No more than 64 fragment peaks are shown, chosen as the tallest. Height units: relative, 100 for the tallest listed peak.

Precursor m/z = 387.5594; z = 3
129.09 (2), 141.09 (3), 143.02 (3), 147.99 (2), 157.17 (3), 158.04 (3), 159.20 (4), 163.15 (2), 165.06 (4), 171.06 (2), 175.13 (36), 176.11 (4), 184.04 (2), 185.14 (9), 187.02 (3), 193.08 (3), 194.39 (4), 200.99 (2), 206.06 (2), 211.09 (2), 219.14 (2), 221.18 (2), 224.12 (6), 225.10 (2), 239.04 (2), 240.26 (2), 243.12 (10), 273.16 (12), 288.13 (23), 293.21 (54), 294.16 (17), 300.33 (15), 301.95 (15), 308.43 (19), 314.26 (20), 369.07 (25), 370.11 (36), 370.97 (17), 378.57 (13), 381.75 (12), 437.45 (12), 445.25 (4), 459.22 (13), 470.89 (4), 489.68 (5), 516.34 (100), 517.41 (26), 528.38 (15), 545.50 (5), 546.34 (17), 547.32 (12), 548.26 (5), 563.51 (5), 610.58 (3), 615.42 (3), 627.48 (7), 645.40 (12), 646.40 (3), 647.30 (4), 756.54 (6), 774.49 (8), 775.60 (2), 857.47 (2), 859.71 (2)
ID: KTTGASVEVLR, almost certain
Elemental formula: C49H89N15O17
Monoisotopic mass: 1159.6561 Da
Precursor mass error: +0.2 ppm
Bond coverage: 6 of 10
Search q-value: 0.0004
Neutral mass: 1159.656 Da
Interpreted peaks: 175.13 -> y1, 288.13 -> y2, 516.34 -> y4, 615.42 -> y5, 308.43 -> y5++, 459.22 -> b5, 546.34 -> b6, 645.40 -> b7, 774.49 -> b8, 437.45 -> b9++, 157.17 -> y1-H2O, 221.18 -> b5-H2O++, 314.26 -> b7-H2O++ or b3-NH3, 381.75 -> precursor-H2O+++, 517.41 -> y4 isotope, 646.40 -> b7 isotope, 775.60 -> b8 isotope

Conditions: The sample comes from Populus tremula x Populus alba. Recorded for this sample: strain: INRA 717-1B4; material: leaf; extract: chitin bead affinity pull-down, SDS-PAGE gel slice in-gel tryptic digest. The protease here was trypsin. The mass spectrometer was LTQ Orbitrap Velos. Low-resolution MS/MS; allow 0.5 m/z on fragment masses.